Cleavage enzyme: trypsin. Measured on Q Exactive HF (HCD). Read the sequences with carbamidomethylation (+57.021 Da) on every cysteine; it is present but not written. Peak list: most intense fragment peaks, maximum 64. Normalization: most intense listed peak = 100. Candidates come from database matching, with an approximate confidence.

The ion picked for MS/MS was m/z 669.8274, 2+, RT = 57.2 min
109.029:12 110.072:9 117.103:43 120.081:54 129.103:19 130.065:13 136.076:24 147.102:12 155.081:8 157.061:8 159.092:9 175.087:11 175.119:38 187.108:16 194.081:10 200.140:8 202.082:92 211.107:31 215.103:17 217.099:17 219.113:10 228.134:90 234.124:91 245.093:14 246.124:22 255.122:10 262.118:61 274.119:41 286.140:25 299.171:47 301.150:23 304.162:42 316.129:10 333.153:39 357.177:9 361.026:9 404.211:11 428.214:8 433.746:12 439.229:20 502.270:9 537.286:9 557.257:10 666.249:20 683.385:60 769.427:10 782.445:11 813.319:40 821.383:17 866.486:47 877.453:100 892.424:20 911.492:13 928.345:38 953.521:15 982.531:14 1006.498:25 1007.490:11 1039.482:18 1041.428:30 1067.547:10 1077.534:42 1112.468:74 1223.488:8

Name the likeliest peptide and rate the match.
{"NFAEPNNLYTR": "99%"}

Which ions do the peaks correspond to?
175.119 -> y(1) +R, 439.229 -> y(3) +YT, 877.453 -> y(7), 1006.498 -> y(8) +E, 1077.534 -> y(9) +A, 262.118 -> b(2) +NF, 333.153 -> b(3) +A, 245.093 -> b(2)-NH3, 316.129 -> b(3)-NH3, 234.124 -> a(2), 120.081 -> imm F, 136.076 -> imm Y
Another precursor seems to contribute: DVAAAEVPAGPVSR, 2+, precursor 669.86. Ions: 215.103 -> b(2), 286.140 -> b(3), 357.177 -> b(4), 428.214 -> b(5), 557.257 -> b(6), 683.385 -> y(7), 911.492 -> y(9), 982.531 -> y(10)